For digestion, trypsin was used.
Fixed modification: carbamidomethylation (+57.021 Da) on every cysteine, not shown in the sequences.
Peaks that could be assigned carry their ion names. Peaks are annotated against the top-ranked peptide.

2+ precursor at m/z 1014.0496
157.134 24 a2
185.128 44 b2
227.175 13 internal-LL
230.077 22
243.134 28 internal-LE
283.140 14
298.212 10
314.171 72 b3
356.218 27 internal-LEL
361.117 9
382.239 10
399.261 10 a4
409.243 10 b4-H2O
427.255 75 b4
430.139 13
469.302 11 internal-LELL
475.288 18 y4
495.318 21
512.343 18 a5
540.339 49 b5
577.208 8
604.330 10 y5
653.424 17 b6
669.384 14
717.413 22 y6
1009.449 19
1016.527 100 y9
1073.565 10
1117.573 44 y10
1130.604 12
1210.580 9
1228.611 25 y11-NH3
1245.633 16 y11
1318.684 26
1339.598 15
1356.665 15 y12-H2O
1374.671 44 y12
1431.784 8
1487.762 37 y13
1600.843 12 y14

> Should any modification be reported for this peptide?
No.

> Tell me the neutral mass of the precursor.
Computed: 2026.085 Da. Method: (m/z − 1.00728) × 2.

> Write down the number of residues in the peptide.
18 residues in total.

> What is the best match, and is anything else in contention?
ALELLLEQTPSDLENTIK
Conf.: near certain

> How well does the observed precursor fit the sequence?
The deviation from the calculated m/z of 1014.0490 is +0.6 ppm.